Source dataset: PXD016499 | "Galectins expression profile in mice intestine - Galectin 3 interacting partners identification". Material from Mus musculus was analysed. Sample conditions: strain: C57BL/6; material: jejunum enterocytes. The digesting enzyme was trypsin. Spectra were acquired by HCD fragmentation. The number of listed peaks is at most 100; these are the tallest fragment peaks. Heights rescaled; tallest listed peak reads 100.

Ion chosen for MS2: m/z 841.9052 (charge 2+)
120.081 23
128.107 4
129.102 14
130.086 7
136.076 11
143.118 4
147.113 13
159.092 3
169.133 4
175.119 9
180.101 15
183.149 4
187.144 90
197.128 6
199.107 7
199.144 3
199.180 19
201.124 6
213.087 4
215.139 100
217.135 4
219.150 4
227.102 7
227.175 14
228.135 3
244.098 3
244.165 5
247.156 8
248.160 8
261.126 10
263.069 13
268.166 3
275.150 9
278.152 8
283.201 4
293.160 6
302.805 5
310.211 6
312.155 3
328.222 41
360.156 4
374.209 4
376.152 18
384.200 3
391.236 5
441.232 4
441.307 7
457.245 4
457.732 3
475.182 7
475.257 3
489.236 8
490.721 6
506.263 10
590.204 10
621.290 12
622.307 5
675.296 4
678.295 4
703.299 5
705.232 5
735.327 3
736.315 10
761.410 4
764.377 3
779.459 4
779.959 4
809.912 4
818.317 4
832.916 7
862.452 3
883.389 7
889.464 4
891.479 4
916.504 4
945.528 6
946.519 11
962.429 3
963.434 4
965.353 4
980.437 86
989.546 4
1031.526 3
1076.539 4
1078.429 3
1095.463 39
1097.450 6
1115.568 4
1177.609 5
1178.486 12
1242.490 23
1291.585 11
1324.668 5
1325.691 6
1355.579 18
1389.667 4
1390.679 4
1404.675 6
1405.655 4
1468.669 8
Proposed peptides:
#1 TIILM[Oxidation]DPFDDDLMK	confident
PTMs: oxidation on M5
Chemical formula: C74H119N15O25S2
Theoretical neutral mass: 1681.7943 Da
Mass error: +0.9 ppm
Share of listed intensity explained: 69%
Source protein: Long-chain-fatty-acid--CoA ligase 5 (Acsl5, Q8JZR0)
Species: Mus musculus
Peak identities: y1 (147.11) | y2 (278.15) | y3 (391.24) | y4 (506.26) | y5 (621.29) | y6 (736.32) | y7 (883.39) | y8 (980.44) | y8++ (490.72) | y9 (1095.46) | y10 (1242.49) | y11 (1355.58) | y11++ (678.30) | y12 (1468.67) | b2 (215.14) | b3 (328.22) | b4 (441.31) | b12 (1405.66) | y1-H2O (129.10) | y1-NH3 (130.09) | y2-NH3 (261.13) | y3-NH3 (374.21) | y4-NH3 (489.24) | y8-H2O (962.43) | y9-NH3 (1078.43) | y11-CH4SO (1291.59) | y12-CH4SO (1404.68) | b2-H2O (197.13) | b3-H2O (310.21) | a2 (187.14) | internal II-CO (199.18) | internal DP (213.09) | internal II (227.18) | internal M[Oxidation]D (263.07) | internal DPF (360.16) | internal LM[Oxidation]D (376.15) | internal DPFD (475.18) | internal PFDDD (590.20) | imm. F (120.08)